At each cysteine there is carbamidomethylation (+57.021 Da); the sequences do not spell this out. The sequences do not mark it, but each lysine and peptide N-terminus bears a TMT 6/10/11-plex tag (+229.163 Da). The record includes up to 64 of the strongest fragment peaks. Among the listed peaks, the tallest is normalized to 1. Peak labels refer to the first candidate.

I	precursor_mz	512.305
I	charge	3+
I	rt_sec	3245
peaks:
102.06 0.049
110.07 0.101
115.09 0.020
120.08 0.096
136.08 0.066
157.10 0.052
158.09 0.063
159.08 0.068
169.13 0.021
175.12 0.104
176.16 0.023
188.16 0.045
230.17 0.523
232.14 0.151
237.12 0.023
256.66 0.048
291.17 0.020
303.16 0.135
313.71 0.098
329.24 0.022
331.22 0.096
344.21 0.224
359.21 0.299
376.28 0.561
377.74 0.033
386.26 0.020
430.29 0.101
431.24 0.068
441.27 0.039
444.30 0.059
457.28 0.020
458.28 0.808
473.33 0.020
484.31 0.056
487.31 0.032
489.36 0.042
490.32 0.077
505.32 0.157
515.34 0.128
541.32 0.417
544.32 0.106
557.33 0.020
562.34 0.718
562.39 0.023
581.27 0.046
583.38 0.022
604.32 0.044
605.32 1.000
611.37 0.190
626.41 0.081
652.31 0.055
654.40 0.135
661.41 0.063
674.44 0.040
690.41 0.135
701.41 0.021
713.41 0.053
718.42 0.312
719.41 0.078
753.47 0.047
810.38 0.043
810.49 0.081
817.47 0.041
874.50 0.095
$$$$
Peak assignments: 376.28: y(1) +K, 505.32: y(2) +E, 562.34: y(3) +G, 661.41: y(4) +V, 359.21: b(1) +E, 458.28: b(2) +V, 605.32: b(3) +M(+15.99), 817.47: b(5) +IV, 874.50: b(6) +G, 487.31: y(2)-H2O, 701.41: y(5)-NH3, 541.32: b(3)-CH4SO, 654.40: b(4)-CH4SO, 753.47: b(5)-CH4SO, 810.49: b(6)-CH4SO, 331.22: a(1), 430.29: a(2), 157.10: int(VG), 102.06: immonium E, 230.17: whole tag
Leading candidate: EVM(+15.99)IVGVGEK - 0.99
Monoisotopic mass: 1533.8842 Da
Cleavages seen: 8 of 9
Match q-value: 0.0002
Measured neutral mass: 1533.893 Da
Order not shown by the fragments: I4-V5

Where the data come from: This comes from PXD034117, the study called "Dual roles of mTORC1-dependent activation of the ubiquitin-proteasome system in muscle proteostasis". The analysed material came from Mus musculus. The sample: material: skeletal muscle. Enzymatic digestion was performed using trypsin. MS used: Q Exactive HF.